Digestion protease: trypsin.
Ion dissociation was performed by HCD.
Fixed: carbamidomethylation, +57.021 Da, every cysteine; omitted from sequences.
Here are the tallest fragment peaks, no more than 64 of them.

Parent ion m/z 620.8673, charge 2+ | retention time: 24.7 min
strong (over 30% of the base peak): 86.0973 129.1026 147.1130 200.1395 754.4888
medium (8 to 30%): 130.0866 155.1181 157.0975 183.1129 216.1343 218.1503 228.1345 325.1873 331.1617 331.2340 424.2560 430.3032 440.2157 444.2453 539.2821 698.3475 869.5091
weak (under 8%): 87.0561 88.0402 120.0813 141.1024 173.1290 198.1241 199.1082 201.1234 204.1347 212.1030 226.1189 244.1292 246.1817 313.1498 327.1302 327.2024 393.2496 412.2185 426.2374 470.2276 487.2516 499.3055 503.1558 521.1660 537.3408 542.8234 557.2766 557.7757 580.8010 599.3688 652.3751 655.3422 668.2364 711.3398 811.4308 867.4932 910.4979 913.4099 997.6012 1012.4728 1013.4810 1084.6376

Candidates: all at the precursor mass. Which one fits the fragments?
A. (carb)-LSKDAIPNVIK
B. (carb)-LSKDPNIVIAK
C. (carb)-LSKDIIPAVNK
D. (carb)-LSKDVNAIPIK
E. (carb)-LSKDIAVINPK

B, (carb)-LSKDPNIVIAK. The b and y ion matches total 10 for A, 16 for B, 10 for C, 10 for D and 10 for E.

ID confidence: 99%
Labelled peaks: 147.1130 is y1 | 218.1503 is y2 | 331.2340 is y3 | 430.3032 is y4 | 754.4888 is y7 | 869.5091 is y8 | 997.6012 is y9 | 499.3055 is y9²⁺ | 1084.6376 is y10 | 542.8234 is y10²⁺ | 157.0975 is b1 | 244.1292 is b2 | 487.2516 is b4 | 698.3475 is b6 | 811.4308 is b7 | 910.4979 is b8 | 130.0866 is y1-NH3 | 200.1395 is y2-H2O | 201.1234 is y2-NH3 | 226.1189 is b2-H2O | 470.2276 is b4-NH3 | 129.1026 is a1 | 216.1343 is a2 | 212.1030 is PN internal | 228.1345 is NI internal | 313.1498 is SKD-H2O internal | 325.1873 is PNI internal | 327.1302 is DPN internal | 327.2024 is NIV internal | 331.1617 is SKD internal | 424.2560 is PNIV internal | 440.2157 is DPNI internal | 537.3408 is PNIVI internal | 86.0973 is immonium L/I | 87.0561 is immonium N | 88.0402 is immonium D